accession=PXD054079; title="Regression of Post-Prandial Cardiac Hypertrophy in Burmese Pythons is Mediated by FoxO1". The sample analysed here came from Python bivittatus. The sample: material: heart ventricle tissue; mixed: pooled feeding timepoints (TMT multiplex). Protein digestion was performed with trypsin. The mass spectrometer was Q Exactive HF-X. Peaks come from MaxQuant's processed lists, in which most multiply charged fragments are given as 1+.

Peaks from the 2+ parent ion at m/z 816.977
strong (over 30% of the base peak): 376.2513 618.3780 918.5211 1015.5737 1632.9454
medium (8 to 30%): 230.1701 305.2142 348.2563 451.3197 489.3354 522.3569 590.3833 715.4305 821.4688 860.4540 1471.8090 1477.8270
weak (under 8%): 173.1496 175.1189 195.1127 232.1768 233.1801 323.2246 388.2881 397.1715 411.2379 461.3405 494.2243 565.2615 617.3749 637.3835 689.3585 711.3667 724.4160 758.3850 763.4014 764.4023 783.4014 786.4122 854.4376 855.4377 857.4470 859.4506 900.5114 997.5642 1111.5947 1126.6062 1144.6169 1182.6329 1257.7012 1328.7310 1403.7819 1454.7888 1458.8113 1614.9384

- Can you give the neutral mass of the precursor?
  Multiplying (m/z − 1.00728) by 2 gives a neutral mass of 1631.939 Da.

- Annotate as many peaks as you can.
  451.3197 y1+ +K[TMTpro], 522.3569 y2+ +A, 637.3835 y3+ +D, 724.4160 y4+ +S, 821.4688 y5+ +P, 411.2379 y5++, 918.5211 y6+ +P, 1015.5737 y7+ +P, 1144.6169 y8+ +E, 1257.7012 y9+ +I, 376.2513 b1+ +[TMTpro]-A, 489.3354 b2+ +I, 618.3780 b3+ +E, 715.4305 b4+ +P, 1111.5947 b8+, 1182.6329 b9+ +A, 900.5114 y6-H2O+, 997.5642 y7-H2O+, 1126.6062 y8-H2O+, 348.2563 a1+, 461.3405 a2+, 590.3833 a3+, 1632.9454 prec+, 195.1127 int PP, 397.1715 int PPSD, 494.2243 int PPPSD, 565.2615 int PPPSDA, 305.2142 whole tag

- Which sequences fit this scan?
  1. [TMTpro]-AIEPPPSDAK[TMTpro], probability 99%

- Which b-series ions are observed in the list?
  b1, b2, b3, b4, b8 and b9.